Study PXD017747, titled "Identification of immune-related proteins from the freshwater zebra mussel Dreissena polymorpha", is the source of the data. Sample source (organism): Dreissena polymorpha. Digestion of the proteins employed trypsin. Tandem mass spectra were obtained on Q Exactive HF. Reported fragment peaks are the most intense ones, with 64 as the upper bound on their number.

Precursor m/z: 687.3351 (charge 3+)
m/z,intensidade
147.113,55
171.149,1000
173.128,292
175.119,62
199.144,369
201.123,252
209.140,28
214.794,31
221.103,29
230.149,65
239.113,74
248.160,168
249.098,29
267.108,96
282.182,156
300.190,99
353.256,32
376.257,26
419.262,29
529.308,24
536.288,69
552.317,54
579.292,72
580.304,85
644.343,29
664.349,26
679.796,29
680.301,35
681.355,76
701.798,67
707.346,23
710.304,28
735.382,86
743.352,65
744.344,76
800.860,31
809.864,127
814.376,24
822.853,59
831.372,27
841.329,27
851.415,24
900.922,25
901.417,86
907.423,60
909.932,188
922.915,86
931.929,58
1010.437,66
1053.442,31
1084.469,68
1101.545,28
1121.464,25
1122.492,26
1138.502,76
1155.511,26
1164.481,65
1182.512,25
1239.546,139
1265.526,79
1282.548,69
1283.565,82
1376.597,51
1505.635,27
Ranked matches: unknown